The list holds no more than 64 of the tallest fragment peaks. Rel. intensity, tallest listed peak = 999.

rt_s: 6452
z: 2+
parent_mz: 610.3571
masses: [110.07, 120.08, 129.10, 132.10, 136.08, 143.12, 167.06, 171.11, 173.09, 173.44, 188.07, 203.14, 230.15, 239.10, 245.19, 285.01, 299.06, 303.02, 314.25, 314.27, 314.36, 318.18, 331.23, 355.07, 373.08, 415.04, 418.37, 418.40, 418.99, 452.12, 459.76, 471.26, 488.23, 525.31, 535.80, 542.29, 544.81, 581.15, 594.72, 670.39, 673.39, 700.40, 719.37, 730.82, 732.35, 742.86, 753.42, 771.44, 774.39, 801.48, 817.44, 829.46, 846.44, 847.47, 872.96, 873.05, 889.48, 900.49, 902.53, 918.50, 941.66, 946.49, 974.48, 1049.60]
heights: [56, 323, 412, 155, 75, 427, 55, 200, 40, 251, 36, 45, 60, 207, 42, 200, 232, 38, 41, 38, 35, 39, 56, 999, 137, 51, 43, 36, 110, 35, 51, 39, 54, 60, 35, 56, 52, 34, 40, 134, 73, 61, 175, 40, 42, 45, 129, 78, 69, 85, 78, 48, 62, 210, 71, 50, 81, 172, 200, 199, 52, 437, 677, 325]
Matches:
1. AVFTKNLDKAL: 99%
Modifications: none; Molecular formula: C56H94N14O16; Calculated monoisotopic mass: 1218.6972 Da; Precursor mass error: +2.0 ppm; Explained intensity: 26%; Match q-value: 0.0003; From protein: Retinaldehyde dehydrogenase 3 (ALDH1A3, P47895); Position in protein: 442-452; Taxon: Homo sapiens
Peak identities: imm. F 120.08; y(1) 132.10; a(2) 143.12; b(2) 171.11; y(2) 203.14; b(3) 318.18; y(3) 331.23; KNLD internal 471.26; y(9)^2 525.31; b(10)-H2O^2 535.80; b(10)^2 544.81; y(6) 673.39; y(7) 801.48; b(8) 889.48; y(8) 902.53; y(9) 1049.60

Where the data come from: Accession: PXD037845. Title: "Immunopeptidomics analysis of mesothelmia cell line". Organism(s): Homo sapiens. Which protease was used? None; the peptides were measured undigested. Spectra from Orbitrap Fusion.